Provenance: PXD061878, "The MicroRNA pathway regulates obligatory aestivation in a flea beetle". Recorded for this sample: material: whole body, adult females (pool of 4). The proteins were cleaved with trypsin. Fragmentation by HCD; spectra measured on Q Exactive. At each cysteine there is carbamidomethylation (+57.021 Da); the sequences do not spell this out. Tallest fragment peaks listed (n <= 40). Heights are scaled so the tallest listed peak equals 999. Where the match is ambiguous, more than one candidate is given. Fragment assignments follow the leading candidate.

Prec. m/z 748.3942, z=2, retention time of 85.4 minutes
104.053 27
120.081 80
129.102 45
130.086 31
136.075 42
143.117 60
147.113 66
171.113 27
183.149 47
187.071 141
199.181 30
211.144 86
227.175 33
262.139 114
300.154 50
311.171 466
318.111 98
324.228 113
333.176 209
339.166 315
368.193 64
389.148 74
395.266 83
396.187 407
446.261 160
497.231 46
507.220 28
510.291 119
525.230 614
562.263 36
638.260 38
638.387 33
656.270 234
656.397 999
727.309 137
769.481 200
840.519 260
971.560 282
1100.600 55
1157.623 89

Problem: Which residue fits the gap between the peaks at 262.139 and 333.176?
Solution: The gap is 71.037, which matches alanine (A), residue mass 71.037.

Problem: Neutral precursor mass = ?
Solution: First m/z − 1.00728, then × 2: 1494.774 Da.

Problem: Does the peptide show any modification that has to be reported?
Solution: Yes: cyclisation to pyroglutamate on the N-terminus.

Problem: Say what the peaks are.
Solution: 147.113 -> y1+ +K; 262.139 -> y2+ +D; 333.176 -> y3+ +A; 446.261 -> y4+ +L; 656.397 -> y6+ +PL; 769.481 -> y7+ +I; 840.519 -> y8+ +A; 971.560 -> y9+ +M; 1100.600 -> y10+ +E; 1157.623 -> y11+ +G; 339.166 -> b4+; 396.187 -> b5+ +G; 525.230 -> b6+ +E; 656.270 -> b7+ +M; 727.309 -> b8+ +A; 129.102 -> y1-H2O+; 130.086 -> y1-NH3+; 638.387 -> y6-H2O+; 507.220 -> b6-H2O+; 638.260 -> b7-H2O+; 311.171 -> a4+; 368.193 -> a5+; 143.117 -> int. GL-CO; 171.113 -> int. GL; 183.149 -> int. IP-CO; 187.071 -> int. GE; 199.181 -> int. LL-CO; 211.144 -> int. IP; 227.175 -> int. LL; 300.154 -> int. LGE; 318.111 -> int. GEM; 324.228 -> int. IPL; 389.148 -> int. GEMA; 395.266 -> int. AIPL; 510.291 -> int. PLLAD; 104.053 -> imm(M)

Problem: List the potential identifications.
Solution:
#1 (-17.03)-QGGLGEMAIPLLADK - confident

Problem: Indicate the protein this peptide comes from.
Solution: thioredoxin-dependent peroxiredoxin (PSYICH_LOCUS10592, A0A9P0D3R7), residues 91 to 105.

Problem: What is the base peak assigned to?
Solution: It is y6+ at m/z 656.397: the last 6 residues (PLLADK), charge 1+.

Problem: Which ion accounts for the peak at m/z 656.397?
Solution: The peak at m/z 656.397 comes from y6+, that is, the last 6 residues (PLLADK), charge 1+.